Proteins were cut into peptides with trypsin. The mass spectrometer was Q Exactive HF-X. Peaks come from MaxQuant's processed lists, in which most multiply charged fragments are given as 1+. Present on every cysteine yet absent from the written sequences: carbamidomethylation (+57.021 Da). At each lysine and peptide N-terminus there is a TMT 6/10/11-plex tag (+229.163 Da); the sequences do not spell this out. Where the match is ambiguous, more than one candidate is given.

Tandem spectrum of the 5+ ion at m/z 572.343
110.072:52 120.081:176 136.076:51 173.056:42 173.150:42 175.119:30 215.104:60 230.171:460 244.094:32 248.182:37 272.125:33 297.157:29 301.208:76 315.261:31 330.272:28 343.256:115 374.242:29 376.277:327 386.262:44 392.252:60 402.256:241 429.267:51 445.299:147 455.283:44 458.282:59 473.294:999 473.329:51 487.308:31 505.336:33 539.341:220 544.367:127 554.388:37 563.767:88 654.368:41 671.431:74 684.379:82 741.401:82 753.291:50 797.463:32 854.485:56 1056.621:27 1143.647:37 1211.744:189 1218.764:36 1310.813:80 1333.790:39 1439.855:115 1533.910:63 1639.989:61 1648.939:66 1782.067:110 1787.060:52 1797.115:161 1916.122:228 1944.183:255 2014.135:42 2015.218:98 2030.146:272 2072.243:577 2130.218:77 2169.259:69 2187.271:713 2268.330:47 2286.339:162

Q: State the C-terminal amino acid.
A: Lysine [K].

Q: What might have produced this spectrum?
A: ATAVVDGAFKEVKLSDYK
Estimated probability: 0.99
Other possibilities: none in contention

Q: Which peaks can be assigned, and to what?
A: 120.081 immonium F; 136.076 immonium Y; 173.056 internal-DG; 215.104 internal-VD; 230.171 tag ion; 244.094 internal-DGA; 272.125 internal-VDG; 301.208 b1; 376.277 y1; 402.256 b2; 445.299 a3; 455.283 b3-18; 473.294 b3; 487.308 internal-KE; 505.336 internal-FK; 539.341 y2; 654.368 y3; 671.431 b5; 741.401 y4; 854.485 y5; 1211.744 y6; 1310.813 y7; 1439.855 y8; 1797.115 y9; 1944.183 y10; 2015.218 y11; 2072.243 y12; 2169.259 y13-18; 2187.271 y13; 2268.330 y14-18; 2286.339 y14